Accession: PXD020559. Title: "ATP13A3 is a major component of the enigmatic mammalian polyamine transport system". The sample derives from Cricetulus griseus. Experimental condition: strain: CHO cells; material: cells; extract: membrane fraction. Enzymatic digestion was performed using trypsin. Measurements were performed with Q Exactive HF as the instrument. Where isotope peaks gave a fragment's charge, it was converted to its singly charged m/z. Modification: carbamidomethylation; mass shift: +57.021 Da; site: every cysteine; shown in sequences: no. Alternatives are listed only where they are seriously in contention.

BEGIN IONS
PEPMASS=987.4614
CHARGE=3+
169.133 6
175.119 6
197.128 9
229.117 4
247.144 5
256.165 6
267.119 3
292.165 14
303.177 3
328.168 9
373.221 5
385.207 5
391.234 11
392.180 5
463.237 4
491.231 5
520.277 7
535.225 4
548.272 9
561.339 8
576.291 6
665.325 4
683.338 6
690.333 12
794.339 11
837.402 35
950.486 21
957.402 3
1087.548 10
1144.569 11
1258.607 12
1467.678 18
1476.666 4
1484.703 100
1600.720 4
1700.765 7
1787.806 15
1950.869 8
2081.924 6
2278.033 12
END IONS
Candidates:
  YKVEYPVMYSTDPENGHIFNCIQR	99%
Mass error: -0.3 ppm
Intensity explained: 87%
Protein match: Glutathione S-transferase 3, mitochondrial (Mgst3, G3HPP3)
Position in protein: 36-59
Species: Cricetulus griseus
Residues whose order the peaks leave open: Y1-K2, P6-V7, T11-D12, P13-E14, C21-I22
Fragment ions: [(1484.703, "y12"), (837.402, "y6"), (950.486, "y7"), (1467.678, "y12-NH3"), (1787.806, "y15"), (292.165, "b2"), (2278.033, "y19"), (1258.607, "y10"), (690.333, "y5"), (1144.569, "y9"), (391.234, "b3"), (1087.548, "y8"), (328.168, "internal-PVM"), (197.128, "internal-PV"), (1950.869, "y16"), (520.277, "b4"), (1700.765, "y14"), (576.291, "y4"), (683.338, "b5"), (2081.924, "y17"), (175.119, "y1"), (169.133, "internal-PV-CO"), (491.231, "internal-YPVM"), (392.180, "internal-VEY"), (373.221, "b3-H2O"), (1476.666, "b12"), (665.325, "b5-H2O"), (535.225, "internal-PENGH"), (229.117, "internal-VE"), (303.177, "y2")]